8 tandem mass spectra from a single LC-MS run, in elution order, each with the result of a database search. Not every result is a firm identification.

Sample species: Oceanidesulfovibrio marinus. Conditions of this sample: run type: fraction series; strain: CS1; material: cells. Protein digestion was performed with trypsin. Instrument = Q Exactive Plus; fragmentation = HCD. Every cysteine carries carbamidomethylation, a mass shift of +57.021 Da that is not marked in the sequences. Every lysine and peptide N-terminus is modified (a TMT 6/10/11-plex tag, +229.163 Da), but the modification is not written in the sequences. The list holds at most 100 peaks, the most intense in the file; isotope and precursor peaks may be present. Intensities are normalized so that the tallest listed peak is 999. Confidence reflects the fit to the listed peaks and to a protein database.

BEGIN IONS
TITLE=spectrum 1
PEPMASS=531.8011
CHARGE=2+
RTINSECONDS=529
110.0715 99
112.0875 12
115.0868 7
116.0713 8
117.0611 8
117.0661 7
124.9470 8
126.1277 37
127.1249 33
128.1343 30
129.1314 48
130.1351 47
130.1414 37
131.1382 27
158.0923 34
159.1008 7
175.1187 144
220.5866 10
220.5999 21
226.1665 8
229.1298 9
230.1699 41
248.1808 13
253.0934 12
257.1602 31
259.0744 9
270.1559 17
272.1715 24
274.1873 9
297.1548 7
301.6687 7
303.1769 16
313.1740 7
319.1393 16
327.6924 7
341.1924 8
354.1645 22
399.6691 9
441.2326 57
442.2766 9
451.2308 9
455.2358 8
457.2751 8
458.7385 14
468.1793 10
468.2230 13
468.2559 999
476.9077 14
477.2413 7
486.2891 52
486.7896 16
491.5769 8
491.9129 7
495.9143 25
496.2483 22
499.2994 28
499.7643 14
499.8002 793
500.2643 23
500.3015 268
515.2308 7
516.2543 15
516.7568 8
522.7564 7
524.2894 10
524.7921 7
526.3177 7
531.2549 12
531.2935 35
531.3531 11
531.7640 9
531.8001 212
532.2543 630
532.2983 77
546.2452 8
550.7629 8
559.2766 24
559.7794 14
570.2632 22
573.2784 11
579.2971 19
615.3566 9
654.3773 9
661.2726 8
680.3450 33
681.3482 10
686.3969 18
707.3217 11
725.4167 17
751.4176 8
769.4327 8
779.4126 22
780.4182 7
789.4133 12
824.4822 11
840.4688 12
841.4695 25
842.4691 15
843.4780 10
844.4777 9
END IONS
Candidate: M[Oxidation]AAAQAVR - moderate
Measured neutral mass: 1061.588 Da
Peak assignments: 175.1187 is y1 +R, 274.1873 is y2 +V, 615.3566 is y6, 686.3969 is y7 +A, 789.4133 is b6, 158.0923 is y1-NH3, 257.1602 is y2-NH3, 526.3177 is b4-CH4SO, 654.3773 is b5-CH4SO, 725.4167 is b6-CH4SO, 824.4822 is b7-CH4SO, 499.8002 is p-CH4SO 2+, 531.8001 is p 2+, 112.0875 is immonium R-NH3, 230.1699 is intact tag, 126.1277 is tag reporter, 127.1249 is tag reporter, 128.1343 is tag reporter, 129.1314 is tag reporter, 130.1351 is tag reporter, 130.1414 is tag reporter, 131.1382 is tag reporter, 500.3015 is p-CH4SO 2+ M+1, 532.2983 is p 2+ M+1

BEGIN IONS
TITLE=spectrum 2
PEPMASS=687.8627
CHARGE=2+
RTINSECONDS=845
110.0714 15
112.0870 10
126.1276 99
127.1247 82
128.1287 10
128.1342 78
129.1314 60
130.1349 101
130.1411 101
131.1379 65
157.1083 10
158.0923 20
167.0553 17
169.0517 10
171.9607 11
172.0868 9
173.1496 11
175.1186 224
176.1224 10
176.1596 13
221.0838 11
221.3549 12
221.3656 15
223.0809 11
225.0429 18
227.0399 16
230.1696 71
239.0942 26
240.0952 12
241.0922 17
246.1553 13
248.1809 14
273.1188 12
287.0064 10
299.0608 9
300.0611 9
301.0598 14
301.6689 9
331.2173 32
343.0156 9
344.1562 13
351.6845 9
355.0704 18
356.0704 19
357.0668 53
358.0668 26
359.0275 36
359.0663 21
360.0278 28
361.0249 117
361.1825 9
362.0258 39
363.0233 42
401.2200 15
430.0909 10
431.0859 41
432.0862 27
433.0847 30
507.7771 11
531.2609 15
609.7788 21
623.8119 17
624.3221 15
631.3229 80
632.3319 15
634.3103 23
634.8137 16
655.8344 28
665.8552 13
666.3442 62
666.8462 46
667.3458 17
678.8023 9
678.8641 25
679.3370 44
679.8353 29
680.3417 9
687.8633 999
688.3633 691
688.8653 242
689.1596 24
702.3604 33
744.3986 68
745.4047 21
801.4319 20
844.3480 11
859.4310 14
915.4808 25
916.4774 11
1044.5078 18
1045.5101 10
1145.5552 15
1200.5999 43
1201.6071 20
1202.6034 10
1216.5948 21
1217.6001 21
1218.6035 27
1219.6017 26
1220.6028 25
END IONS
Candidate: TGQDAVNVADR - very high
Mods: only the fixed ones
Matched intensity: 71%
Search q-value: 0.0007
Species: Oceanidesulfovibrio marinus
Measured neutral mass: 1373.711 Da
Peak assignments: 175.1186 is y1 +R, 361.1825 is y3 +AD, 744.3986 is y7, 859.4310 is y8 +D, 1044.5078 is y10 +GQ, 331.2173 is b1 +T, 631.3229 is b4 +GQD, 702.3604 is b5 +A, 801.4319 is b6 +V, 915.4808 is b7 +N, 1200.5999 is b10 +VAD, 157.1083 is y1-H2O, 158.0923 is y1-NH3, 273.1188 is y2-NH3, 344.1562 is y3-NH3, 678.8641 is p-H2O 2+, 687.8633 is p 2+, 112.0870 is immonium R-NH3, 230.1696 is intact tag, 126.1276 is tag reporter, 127.1247 is tag reporter, 128.1287 is tag reporter, 128.1342 is tag reporter, 129.1314 is tag reporter, 130.1349 is tag reporter, 130.1411 is tag reporter, 131.1379 is tag reporter, 176.1224 is y1 M+1, 632.3319 is b4 M+1, 688.3633 is p 2+ M+1, 688.8653 is p 2+ M+2, 745.4047 is y7 M+1, 916.4774 is b7 M+1, 1045.5101 is y10 M+1, 1201.6071 is b10 M+1, 1202.6034 is b10 M+2

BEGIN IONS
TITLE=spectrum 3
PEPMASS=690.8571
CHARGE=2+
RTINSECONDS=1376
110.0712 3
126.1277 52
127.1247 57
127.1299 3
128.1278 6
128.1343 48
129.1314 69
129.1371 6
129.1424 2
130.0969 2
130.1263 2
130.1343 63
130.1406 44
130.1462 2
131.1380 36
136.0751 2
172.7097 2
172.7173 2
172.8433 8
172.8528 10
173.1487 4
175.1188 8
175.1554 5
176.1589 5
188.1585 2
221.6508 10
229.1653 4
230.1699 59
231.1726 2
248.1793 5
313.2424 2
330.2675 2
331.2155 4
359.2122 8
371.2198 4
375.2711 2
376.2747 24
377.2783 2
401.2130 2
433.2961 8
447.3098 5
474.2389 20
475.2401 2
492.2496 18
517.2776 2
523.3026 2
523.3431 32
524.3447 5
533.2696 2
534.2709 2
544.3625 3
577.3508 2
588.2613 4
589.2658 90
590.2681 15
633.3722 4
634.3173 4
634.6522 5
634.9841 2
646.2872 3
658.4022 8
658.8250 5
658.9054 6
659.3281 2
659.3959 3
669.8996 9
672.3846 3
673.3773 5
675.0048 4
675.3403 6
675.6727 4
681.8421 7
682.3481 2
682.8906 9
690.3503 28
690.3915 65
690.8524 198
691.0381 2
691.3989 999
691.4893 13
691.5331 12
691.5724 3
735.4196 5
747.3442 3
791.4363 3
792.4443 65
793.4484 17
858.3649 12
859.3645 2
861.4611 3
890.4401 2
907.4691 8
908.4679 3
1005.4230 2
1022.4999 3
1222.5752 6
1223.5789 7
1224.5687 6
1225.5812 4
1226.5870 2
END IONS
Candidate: EDN[Deamidated]GPDFK - very high
Mods: deamidation on N3
Matched intensity: 41%
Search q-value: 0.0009
Species: Oceanidesulfovibrio marinus
Measured neutral mass: 1379.700 Da
Peak assignments: 376.2747 is y1 +K, 523.3431 is y2 +F, 735.4196 is y4 +PD, 792.4443 is y5 +G, 907.4691 is y6 +N[Deamidated], 1022.4999 is y7 +D, 359.2122 is b1 +E, 474.2389 is b2 +D, 589.2658 is b3 +N[Deamidated], 646.2872 is b4 +G, 858.3649 is b6 +PD, 890.4401 is y6-NH3, 331.2155 is a1, 690.8524 is p 2+, 230.1699 is intact tag, 126.1277 is tag reporter, 127.1247 is tag reporter, 127.1299 is tag reporter, 128.1278 is tag reporter, 128.1343 is tag reporter, 129.1314 is tag reporter, 129.1371 is tag reporter, 129.1424 is tag reporter, 130.1343 is tag reporter, 130.1406 is tag reporter, 130.1462 is tag reporter, 131.1380 is tag reporter, 231.1726 is intact tag M+1, 377.2783 is y1 M+1, 475.2401 is b2 M+1, 524.3447 is y2 M+1, 590.2681 is b3 M+1, 793.4484 is y5 M+1, 859.3645 is b6 M+1, 908.4679 is y6 M+1

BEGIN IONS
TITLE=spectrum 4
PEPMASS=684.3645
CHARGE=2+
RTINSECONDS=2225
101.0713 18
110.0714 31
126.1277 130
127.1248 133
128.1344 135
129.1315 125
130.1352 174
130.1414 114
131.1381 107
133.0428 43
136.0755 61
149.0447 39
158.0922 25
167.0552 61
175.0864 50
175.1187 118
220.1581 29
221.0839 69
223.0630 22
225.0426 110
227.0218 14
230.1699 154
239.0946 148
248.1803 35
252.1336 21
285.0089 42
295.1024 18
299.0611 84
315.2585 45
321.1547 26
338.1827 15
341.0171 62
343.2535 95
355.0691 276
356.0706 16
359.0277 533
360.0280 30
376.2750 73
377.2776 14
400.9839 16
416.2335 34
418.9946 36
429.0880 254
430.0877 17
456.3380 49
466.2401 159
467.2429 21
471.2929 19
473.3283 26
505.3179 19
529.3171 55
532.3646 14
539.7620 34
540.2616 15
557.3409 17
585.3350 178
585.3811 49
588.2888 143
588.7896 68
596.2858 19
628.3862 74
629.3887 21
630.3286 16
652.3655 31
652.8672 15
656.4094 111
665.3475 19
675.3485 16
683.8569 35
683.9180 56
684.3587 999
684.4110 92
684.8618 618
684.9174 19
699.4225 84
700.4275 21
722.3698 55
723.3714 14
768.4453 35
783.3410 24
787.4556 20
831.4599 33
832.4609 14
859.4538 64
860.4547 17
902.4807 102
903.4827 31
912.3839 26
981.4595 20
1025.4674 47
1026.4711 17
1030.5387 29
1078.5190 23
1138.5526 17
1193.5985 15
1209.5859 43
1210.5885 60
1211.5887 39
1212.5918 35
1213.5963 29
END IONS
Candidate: LIEW[Oxidation]DQYR - high
Mods: oxidation on W4
Matched intensity: 49%
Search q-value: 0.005
Species: Oceanidesulfovibrio marinus
Measured neutral mass: 1366.714 Da
Peak assignments: 175.1187 is y1 +R, 338.1827 is y2 +Y, 466.2401 is y3 +Q, 783.3410 is y5 +W[Oxidation]D, 912.3839 is y6 +E, 1025.4674 is y7 +I, 343.2535 is b1 +L, 456.3380 is b2 +I, 585.3811 is b3 +E, 787.4556 is b4 +W[Oxidation], 902.4807 is b5 +D, 1030.5387 is b6 +Q, 1193.5985 is b7 +Y, 158.0922 is y1-NH3, 321.1547 is y2-NH3, 315.2585 is a1, 675.3485 is p-H2O 2+, 684.3587 is p 2+, 101.0713 is immonium Q, 136.0755 is immonium Y, 230.1699 is intact tag, 126.1277 is tag reporter, 127.1248 is tag reporter, 128.1344 is tag reporter, 129.1315 is tag reporter, 130.1352 is tag reporter, 130.1414 is tag reporter, 131.1381 is tag reporter, 467.2429 is y3 M+1, 684.8618 is p 2+ M+1, 903.4827 is b5 M+1, 1026.4711 is y7 M+1

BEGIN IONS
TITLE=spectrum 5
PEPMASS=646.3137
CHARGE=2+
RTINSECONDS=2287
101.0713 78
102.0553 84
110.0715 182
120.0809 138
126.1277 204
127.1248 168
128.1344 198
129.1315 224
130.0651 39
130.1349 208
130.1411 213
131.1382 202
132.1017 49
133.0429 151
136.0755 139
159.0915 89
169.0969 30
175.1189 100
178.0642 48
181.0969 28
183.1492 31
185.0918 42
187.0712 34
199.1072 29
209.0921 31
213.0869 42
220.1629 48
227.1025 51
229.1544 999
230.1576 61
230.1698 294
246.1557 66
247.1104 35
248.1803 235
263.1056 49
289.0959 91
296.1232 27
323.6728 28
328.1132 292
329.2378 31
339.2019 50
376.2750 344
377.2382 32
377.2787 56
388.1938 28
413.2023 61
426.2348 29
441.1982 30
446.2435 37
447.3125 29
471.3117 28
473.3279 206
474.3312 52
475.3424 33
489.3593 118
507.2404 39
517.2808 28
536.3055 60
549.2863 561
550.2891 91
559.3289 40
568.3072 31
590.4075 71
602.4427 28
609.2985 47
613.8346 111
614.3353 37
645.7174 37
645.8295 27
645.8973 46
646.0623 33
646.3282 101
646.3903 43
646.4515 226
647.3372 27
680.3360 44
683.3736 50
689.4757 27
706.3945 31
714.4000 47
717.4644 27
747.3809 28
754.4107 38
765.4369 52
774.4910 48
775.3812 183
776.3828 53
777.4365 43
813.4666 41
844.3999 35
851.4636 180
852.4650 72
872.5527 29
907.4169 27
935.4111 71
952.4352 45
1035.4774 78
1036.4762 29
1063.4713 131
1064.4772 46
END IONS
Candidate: FGDPECQPL - very high
Mods: only the fixed ones
Matched intensity: 49%
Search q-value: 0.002
Species: Oceanidesulfovibrio marinus
Measured neutral mass: 1290.613 Da
Peak assignments: 132.1017 is y1 +L, 229.1544 is y2 +P, 377.2382 is b1 +F, 549.2863 is b3 +GD, 775.3812 is b5 +PE, 935.4111 is b6 +C, 1063.4713 is b7 +Q, 339.2019 is y3-H2O, 907.4169 is a6, 1035.4774 is a7, 101.0713 is immonium Q, 102.0553 is immonium E, 120.0809 is immonium F, 133.0429 is immonium C(cam), 230.1698 is intact tag, 126.1277 is tag reporter, 127.1248 is tag reporter, 128.1344 is tag reporter, 129.1315 is tag reporter, 130.1349 is tag reporter, 130.1411 is tag reporter, 131.1382 is tag reporter, 230.1576 is y2 M+1, 550.2891 is b3 M+1, 776.3828 is b5 M+1, 1036.4762 is a7 M+1, 1064.4772 is b7 M+1

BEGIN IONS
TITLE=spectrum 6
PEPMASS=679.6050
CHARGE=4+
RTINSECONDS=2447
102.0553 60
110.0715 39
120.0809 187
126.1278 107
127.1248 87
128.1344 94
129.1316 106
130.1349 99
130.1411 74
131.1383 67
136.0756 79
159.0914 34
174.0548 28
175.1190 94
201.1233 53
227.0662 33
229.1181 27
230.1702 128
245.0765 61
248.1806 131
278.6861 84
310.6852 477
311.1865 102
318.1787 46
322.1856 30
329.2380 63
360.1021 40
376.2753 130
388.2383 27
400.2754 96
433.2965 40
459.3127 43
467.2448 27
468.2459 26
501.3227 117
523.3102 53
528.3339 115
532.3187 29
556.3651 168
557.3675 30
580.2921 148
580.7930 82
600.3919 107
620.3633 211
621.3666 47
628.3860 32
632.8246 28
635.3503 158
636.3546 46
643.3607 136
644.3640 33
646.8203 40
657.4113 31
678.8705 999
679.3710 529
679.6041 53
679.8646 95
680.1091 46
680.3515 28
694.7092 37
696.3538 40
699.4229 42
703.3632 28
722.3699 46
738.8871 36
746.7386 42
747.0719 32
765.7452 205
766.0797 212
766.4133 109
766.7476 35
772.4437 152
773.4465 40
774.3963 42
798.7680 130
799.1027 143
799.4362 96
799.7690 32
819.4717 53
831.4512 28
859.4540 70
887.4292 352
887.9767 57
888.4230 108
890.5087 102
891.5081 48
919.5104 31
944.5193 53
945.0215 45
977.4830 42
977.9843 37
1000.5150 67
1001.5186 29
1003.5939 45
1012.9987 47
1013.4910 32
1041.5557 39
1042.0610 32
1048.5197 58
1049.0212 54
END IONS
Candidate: ASLVGDFNDW[Dioxidation]DKDAAPM[Oxidation]K - high
Mods: dioxidation on W10 and oxidation on M17
Matched intensity: 36%
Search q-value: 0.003
Species: Oceanidesulfovibrio marinus
Measured neutral mass: 2714.391 Da
Peak assignments: 376.2753 is y1 +K, 523.3102 is y2 +M[Oxidation], 620.3633 is y3 +P, 310.6852 is y3 2+, 388.2383 is b2 +AS, 501.3227 is b3 +L, 600.3919 is b4 +V, 657.4113 is b5 +G, 772.4437 is b6 +D, 919.5104 is b7 +F, 977.4830 is b13 2+, 1012.9987 is b14 2+ +A, 1048.5197 is b15 2+ +A, 459.3127 is y2-CH4SO, 556.3651 is y3-CH4SO, 278.6861 is y3-CH4SO 2+, 859.4540 is y6-H2O, 891.5081 is a7, 679.6041 is p 4+, 120.0809 is immonium F, 159.0914 is immonium W, 230.1702 is intact tag, 126.1278 is tag reporter, 127.1248 is tag reporter, 128.1344 is tag reporter, 129.1316 is tag reporter, 130.1349 is tag reporter, 130.1411 is tag reporter, 131.1383 is tag reporter, 311.1865 is y3 2+ M+1, 557.3675 is y3-CH4SO M+1, 621.3666 is y3 M+1, 773.4465 is b6 M+1, 977.9843 is b13 2+ M+1, 1049.0212 is b15 2+ M+1

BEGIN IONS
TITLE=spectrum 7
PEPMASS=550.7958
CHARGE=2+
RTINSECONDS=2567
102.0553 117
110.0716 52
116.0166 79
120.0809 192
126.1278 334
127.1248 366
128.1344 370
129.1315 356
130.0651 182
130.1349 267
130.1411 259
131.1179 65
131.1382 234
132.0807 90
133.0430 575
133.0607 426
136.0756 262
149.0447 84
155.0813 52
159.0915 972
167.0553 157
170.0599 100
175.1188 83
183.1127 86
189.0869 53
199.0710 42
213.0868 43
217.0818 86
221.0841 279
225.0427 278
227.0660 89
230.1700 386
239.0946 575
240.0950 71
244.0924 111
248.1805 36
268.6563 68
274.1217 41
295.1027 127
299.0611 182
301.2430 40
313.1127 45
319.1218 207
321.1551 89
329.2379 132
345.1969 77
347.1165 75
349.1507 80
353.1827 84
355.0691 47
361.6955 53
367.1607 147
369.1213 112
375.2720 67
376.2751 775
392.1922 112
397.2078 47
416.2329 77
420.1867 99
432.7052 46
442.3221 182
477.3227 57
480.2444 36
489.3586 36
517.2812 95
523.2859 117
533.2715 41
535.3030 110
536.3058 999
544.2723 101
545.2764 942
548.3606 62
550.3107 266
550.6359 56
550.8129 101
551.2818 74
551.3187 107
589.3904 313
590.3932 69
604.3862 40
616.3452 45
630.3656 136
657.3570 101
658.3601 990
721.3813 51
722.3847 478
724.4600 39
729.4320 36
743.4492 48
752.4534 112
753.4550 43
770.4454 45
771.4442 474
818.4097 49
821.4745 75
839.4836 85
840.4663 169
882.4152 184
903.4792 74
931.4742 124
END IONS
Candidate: VLFYSEN - low
Measured neutral mass: 1099.577 Da
Peak assignments: 133.0607 is y1 +N, 329.2379 is b1 +V, 442.3221 is b2 +L, 589.3904 is b3 +F, 752.4534 is b4 +Y, 839.4836 is b5 +S, 244.0924 is y2-H2O, 821.4745 is b5-H2O, 301.2430 is a1, 724.4600 is a4, 102.0553 is immonium E, 120.0809 is immonium F, 136.0756 is immonium Y, 230.1700 is intact tag, 126.1278 is tag reporter, 127.1248 is tag reporter, 128.1344 is tag reporter, 129.1315 is tag reporter, 130.1349 is tag reporter, 130.1411 is tag reporter, 131.1382 is tag reporter, 590.3932 is b3 M+1, 753.4550 is b4 M+1

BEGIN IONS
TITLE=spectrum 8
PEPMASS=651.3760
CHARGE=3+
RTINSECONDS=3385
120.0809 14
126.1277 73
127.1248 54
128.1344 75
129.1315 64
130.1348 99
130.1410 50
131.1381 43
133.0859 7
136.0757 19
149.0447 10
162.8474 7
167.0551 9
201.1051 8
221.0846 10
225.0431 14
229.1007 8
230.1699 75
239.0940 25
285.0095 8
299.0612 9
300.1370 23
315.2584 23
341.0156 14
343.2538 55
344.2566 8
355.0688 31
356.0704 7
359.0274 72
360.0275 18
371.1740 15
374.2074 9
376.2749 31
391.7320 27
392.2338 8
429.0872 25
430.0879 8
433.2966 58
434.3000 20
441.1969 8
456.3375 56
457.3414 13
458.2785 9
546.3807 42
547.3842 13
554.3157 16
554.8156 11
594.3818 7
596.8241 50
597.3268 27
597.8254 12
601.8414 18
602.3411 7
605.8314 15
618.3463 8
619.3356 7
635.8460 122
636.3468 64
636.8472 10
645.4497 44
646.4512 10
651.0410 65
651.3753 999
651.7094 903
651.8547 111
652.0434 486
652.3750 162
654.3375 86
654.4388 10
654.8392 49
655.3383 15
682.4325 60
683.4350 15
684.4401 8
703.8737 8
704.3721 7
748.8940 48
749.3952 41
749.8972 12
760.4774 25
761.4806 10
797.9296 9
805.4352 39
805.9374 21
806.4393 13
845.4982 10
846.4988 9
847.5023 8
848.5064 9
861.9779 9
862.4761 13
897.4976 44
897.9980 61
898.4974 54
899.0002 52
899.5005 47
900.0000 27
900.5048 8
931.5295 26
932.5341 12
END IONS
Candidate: ILPEYPIDDVLGK + a sodium ion in place of a proton (+21.982 Da) (site open) - high
Measured neutral mass: 1951.106 Da
Peak assignments: 376.2749 is y1 +K, 433.2966 is y2 +G, 546.3807 is y3 +L, 645.4497 is y4 +V, 760.4774 is y5 +D, 554.3157 is y8 2+ +PID[Cation:Na], 635.8460 is y9 2+ +Y, 748.8940 is y11 2+ +PE, 805.4352 is y12 2+ +L, 343.2538 is b1 +I, 456.3375 is b2 +L, 682.4325 is b4 +PE, 845.4982 is b5 +Y, 315.2584 is a1, 654.4388 is a4, 651.3753 is p 3+, 374.2074 is int. YPI, 136.0757 is immonium Y, 230.1699 is intact tag, 126.1277 is tag reporter, 127.1248 is tag reporter, 128.1344 is tag reporter, 129.1315 is tag reporter, 130.1348 is tag reporter, 130.1410 is tag reporter, 131.1381 is tag reporter, 344.2566 is b1 M+1, 434.3000 is y2 M+1, 457.3414 is b2 M+1, 547.3842 is y3 M+1, 554.8156 is y8 2+ M+1, 636.3468 is y9 2+ M+1, 636.8472 is y9 2+ M+2, 646.4512 is y4 M+1, 651.7094 is p 3+ M+1, 652.0434 is p 3+ M+2, 652.3750 is p 3+ M+3, 683.4350 is b4 M+1, 684.4401 is b4 M+2, 749.3952 is y11 2+ M+1, 749.8972 is y11 2+ M+2, 761.4806 is y5 M+1, 805.9374 is y12 2+ M+1, 806.4393 is y12 2+ M+2, 846.4988 is b5 M+1, 847.5023 is b5 M+2